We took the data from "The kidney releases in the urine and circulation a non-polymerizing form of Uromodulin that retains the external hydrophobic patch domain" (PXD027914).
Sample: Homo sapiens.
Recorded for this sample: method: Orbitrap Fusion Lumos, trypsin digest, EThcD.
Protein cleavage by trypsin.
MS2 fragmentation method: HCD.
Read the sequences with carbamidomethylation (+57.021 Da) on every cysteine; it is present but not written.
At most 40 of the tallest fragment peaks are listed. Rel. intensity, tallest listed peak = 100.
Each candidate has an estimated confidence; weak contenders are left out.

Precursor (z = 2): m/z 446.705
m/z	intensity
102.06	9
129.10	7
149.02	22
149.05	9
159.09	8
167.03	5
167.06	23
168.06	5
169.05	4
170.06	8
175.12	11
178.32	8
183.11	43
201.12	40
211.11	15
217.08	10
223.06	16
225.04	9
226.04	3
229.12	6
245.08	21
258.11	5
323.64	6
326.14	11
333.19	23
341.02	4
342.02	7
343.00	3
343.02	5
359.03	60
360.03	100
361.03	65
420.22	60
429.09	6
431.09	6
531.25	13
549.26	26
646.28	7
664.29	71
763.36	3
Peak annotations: 175.12 y1 +R, 333.19 y3 +GT, 420.22 y4 +S, 549.26 y5 +E, 664.29 y6 +D, 763.36 y7 +V, 229.12 b2 +EV, 531.25 y5-H2O, 646.28 y6-H2O, 323.64 y6-H2O^2, 211.11 b2-H2O, 326.14 b3-H2O, 102.06 a1, 201.12 a2
Peptide candidates:
* EVDESGTR, probability 99%
Mods: none; Monoisotopic mass: 891.3934 Da; Share of listed intensity explained: 39%; Bonds covered: 6 of 7; Protein: Plasma serine protease inhibitor (SERPINA5, P05154); Protein positions: 354-361; Organism: Homo sapiens; Observed mass: 891.395 Da; Termini: one end was not made by the enzyme; Order not shown by the fragments: G6-T7